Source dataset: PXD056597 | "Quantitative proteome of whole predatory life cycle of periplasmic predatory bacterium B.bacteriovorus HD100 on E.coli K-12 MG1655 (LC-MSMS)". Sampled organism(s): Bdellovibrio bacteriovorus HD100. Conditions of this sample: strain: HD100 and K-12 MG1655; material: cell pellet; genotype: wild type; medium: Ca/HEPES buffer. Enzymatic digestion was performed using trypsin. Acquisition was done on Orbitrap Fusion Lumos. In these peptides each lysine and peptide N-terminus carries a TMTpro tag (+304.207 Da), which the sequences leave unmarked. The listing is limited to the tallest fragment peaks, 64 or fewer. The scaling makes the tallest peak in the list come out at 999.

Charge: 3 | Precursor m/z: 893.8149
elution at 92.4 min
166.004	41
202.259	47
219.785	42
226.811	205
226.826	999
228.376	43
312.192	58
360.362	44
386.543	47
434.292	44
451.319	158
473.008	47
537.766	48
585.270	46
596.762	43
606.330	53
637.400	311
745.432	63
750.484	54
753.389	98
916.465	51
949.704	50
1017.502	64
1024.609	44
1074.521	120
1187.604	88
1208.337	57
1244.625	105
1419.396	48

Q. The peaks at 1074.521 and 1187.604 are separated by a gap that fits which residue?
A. The spacing of 113.083 matches leucine or isoleucine (L/I), whose residue mass is 113.084.

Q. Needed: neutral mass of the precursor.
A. That works out to 2678.423 Da: (m/z − 1.00728) × 3.

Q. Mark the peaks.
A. 451.319 (y1 +K); 637.400 (y2 +W); 750.484 (y3 +L); 753.389 (b3 +WDF); 1017.502 (b5 +YT); 1074.521 (b6 +G); 1187.604 (b7 +I); 1244.625 (b8 +G); 434.292 (y1-NH3); 312.192 (internal-PLT)

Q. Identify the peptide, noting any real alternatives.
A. WDFYTGIGPLTEGSTLWK
Probability correct: 99%

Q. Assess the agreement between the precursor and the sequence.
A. The calculated m/z equals 893.8153; accordingly, the error equals -0.5 ppm.

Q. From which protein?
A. Outer membrane protein beta-barrel domain-containing protein (Bd2526, Q6MK84), residues 186 to 203.

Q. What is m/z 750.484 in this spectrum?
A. Ion: y3. m/z: 750.484. Corresponds to the last 3 residues (LWK), charge 1+.